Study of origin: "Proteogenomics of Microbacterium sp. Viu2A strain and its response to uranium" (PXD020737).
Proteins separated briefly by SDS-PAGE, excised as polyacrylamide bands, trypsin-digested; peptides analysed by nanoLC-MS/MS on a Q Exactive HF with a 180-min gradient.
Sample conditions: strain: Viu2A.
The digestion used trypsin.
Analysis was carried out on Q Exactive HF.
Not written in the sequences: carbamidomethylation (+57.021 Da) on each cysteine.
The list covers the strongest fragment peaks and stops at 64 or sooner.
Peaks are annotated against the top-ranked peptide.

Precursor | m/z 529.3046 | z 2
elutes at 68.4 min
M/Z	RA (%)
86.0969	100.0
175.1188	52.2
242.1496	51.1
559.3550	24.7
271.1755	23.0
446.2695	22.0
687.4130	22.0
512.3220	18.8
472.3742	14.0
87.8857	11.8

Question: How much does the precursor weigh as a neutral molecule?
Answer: From (m/z − 1.00728) × 2 we get 1056.595 Da.

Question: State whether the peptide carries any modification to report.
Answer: No, none.

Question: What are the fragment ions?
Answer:
86.0969  imm(L/I)
175.1188  y1
242.1496  b3
271.1755  y5-H2O^2+
446.2695  y4
559.3550  y5
687.4130  y6

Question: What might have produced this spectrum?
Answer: GALEQLALSR
Confidence: 0.99

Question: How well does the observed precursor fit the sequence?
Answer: Calculated m/z: 529.3037; error: +1.8 ppm.